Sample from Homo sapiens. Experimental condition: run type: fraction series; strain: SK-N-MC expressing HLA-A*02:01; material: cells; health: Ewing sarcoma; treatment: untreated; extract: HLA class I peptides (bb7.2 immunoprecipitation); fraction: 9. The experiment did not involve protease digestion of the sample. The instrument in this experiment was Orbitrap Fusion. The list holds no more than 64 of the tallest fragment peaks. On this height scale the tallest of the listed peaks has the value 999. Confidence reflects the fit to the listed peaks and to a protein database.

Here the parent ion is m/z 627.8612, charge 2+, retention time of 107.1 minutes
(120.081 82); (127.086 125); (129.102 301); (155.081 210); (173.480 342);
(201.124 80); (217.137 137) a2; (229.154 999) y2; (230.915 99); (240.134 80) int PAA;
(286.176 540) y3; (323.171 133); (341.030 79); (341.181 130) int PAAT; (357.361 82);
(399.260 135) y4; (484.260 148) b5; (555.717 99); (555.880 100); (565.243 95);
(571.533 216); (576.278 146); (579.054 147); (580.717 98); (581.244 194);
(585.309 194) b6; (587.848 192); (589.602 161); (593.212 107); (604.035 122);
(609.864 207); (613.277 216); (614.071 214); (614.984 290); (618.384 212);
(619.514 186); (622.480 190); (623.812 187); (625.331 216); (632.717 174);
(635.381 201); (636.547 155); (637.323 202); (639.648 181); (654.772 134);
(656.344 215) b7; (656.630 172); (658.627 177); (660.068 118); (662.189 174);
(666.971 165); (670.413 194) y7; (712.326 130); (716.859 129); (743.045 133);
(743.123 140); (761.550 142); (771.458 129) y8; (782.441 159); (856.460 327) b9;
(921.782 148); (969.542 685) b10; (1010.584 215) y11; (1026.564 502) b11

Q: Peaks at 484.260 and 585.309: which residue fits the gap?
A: Here the gap is 101.049, a match for threonine (T) with its residue mass of 101.048.

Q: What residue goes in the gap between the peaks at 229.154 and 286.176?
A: They sit 57.022 apart, and that matches glycine (G) (residue mass 57.021).

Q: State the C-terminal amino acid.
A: L/I, that is, leucine or isoleucine.

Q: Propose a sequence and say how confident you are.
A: MLPAATASLLGPL
Estimated confidence: near certain, 99%
Not ruled out: none in contention

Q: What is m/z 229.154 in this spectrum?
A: It is y2 at m/z 229.154: the last 2 residues (PL), charge 1+.

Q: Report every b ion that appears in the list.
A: b5, b6, b7, b9, b10 and b11.

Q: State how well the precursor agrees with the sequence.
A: The expected m/z is 627.8599, making the error +2.0 ppm.

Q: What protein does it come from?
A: Procollagen C-endopeptidase enhancer 1 (PCOLCE, Q15113), residues 1 to 13.